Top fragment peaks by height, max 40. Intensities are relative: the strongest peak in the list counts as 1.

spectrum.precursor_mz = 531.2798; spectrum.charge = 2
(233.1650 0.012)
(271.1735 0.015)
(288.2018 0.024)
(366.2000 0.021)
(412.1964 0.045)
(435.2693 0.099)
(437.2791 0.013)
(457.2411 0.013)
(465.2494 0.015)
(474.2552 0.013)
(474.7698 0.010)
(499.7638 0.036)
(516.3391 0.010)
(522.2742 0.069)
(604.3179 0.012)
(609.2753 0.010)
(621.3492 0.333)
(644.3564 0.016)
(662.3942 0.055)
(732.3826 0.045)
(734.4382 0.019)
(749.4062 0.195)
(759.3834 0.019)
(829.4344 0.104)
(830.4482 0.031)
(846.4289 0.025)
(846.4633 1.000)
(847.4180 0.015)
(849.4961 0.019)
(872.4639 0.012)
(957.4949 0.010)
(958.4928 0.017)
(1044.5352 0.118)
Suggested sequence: NTPQWFIR - 0.99
Error: -0.3 ppm | Intensity explained: 81% | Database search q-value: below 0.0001 | Protein's organism: Caulobacter vibrioides | Neutral mass: 1060.545 Da | Order not fixed by the main ion series: I7-R8
Marked peaks: y6 = 846.4633, y4 = 621.3492, y5 = 749.4062, y6-NH3 = 829.4344, y3 = 435.2693, precursor-H2O^2 = 522.2742, PQW internal = 412.1964, y5-NH3 = 732.3826, y2 = 288.2018, y2-NH3 = 271.1735, y7-H2O^2 = 465.2494, y7^2 = 474.2552, y4-NH3 = 604.3179, b5-H2O = 609.2753

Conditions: Sample species: Caulobacter vibrioides NA1000. Sample details: strain: NA1000; medium: PYE. Digestion was done with trypsin. For these measurements the instrument was timsTOF Pro.